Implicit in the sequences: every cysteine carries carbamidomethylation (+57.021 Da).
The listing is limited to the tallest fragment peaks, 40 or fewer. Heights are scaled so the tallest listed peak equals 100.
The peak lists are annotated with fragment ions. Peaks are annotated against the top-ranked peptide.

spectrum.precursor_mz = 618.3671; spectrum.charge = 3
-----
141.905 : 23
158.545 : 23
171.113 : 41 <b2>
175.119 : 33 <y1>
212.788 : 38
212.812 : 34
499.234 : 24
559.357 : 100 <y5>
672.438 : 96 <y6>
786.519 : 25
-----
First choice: AVVGQDGAVTGLLIALLSR
Assignment confidence: tentative, 60%
Close rivals: something unlisted (tentative, 40%)
Precursor neutral mass: 1852.079 Da

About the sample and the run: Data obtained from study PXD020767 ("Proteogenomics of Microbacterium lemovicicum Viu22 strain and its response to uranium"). The material is from Microbacterium sp. LEw-1055. Peptides were produced with trypsin as the protease. Run on Q Exactive HF.